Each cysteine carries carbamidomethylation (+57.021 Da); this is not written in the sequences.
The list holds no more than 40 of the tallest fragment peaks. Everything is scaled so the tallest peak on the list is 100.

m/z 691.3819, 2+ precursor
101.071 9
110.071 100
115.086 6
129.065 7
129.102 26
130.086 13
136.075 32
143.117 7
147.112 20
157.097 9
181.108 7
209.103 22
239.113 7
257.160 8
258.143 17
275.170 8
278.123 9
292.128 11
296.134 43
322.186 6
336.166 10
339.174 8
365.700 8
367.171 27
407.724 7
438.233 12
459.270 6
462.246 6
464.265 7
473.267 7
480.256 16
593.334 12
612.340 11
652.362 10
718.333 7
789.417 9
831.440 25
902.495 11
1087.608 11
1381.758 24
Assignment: TGHALLHTLYQK
Estimated probability: 0.99
Mods: none; Chemical formula: C63H100N18O17; Precursor error: -1.5 ppm; Share of listed intensity explained: 82%; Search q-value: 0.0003; Measured neutral mass: 1380.749 Da; Residues the ladder does not order: T1-G2
Labelled peaks:
101.071 9 imm Q
110.071 100 imm H
115.086 6 ?
129.065 7 ?
129.102 26 y1-H2O
130.086 13 y1-NH3
136.075 32 imm Y
143.117 7 ?
147.112 20 y1
157.097 9 ?
181.108 7 int. HA-CO
209.103 22 int. HA
239.113 7 int. HT
257.160 8 y2-H2O
258.143 17 y2-NH3
275.170 8 y2
278.123 9 b3-H2O
292.128 11 int. YQ
296.134 43 b3
322.186 6 int. HAL
336.166 10 ?
339.174 8 a4
365.700 8 b7^2+
367.171 27 b4
407.724 7 ?
438.233 12 y3
459.270 6 ?
462.246 6 b5-H2O
464.265 7 ?
473.267 7 ?
480.256 16 b5
593.334 12 b6
612.340 11 y10^2+
652.362 10 y5
718.333 7 ?
789.417 9 y6
831.440 25 b8
902.495 11 y7
1087.608 11 ?
1381.758 24 ?

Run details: Proteolytic enzyme: trypsin. Instrument = Q Exactive. The peak lists were processed by MaxQuant, which moves fragments of known charge to their 1+ m/z.